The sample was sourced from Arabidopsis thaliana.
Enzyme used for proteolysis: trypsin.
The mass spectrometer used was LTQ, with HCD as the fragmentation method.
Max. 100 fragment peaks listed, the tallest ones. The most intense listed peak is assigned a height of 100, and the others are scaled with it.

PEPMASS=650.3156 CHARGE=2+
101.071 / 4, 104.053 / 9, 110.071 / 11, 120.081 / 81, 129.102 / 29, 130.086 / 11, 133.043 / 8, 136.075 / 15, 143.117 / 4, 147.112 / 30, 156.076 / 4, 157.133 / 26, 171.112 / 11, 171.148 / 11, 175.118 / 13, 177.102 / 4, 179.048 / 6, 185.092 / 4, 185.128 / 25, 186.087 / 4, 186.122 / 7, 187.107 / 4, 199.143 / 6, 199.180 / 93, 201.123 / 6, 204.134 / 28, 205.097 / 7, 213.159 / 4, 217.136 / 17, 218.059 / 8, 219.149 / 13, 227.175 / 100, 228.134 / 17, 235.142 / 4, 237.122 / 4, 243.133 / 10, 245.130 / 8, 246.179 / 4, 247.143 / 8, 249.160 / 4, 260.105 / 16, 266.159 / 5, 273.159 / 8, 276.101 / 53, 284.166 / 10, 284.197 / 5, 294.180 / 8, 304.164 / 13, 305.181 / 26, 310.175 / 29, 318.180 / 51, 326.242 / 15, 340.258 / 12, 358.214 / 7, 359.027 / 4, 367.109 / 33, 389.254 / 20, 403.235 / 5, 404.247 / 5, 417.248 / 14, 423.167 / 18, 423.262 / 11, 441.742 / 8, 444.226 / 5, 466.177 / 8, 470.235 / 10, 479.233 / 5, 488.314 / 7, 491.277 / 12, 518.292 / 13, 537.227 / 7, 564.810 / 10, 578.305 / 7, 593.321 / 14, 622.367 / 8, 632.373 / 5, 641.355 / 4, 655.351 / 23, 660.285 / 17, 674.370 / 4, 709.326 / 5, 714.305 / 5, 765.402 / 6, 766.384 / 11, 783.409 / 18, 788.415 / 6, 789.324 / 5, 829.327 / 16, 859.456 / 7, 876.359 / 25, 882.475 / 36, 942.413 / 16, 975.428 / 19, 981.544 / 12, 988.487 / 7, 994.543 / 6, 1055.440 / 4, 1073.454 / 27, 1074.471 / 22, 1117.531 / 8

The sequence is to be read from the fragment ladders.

Taking the precursor at m/z 650.3156 with its charge of 2+, we get a neutral mass of 1298.617 Da.

y-ion series, C-terminus onward, starting at 19.018 (water plus a proton):
y1 147.112: +128.094 = K
y2 284.166: +137.054 = H
y? 470.235: +186.069 = maybe W, or A + D, or E + G; order not shown
y? 714.305: +244.070 = maybe D + E, or M(+15.99) + P; order not shown
y? 829.327: +115.022 = D
y? 942.413: +113.086 = L/I
y? 1073.454: +131.041 = M
From the final y ion to the whole peptide (MH+): 226.17 = maybe L/I + L/I

The b ions, taken from the N-terminus, build up from a proton (1.007):
b2 227.175: +226.168 = maybe L/I + L/I
b3 358.214: +131.039 = M

Combined: (226.168 Da)MLD(244.070 Da)(186.069 Da)HK. These steps give only the mass of each gap. L is written for L/I.

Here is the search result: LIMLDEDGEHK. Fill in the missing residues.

- LI: calculated 226.168, observed 226.168
- ED: calculated 244.070, observed 244.070
- GE: calculated 186.064, observed 186.069
The peptide's calculated mass is 1298.618 Da.

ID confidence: 99%
Peaks accounted for:
104.053 imm M
110.071 imm H
129.102 y1-H2O
130.086 y1-NH3
147.112 y1
199.180 a2
227.175 b2
266.159 y2-H2O
284.166 y2
358.214 b3
470.235 y4
537.227 y9 2+
714.305 y6
829.327 y7
942.413 y8
1055.440 y9-H2O
1073.454 y9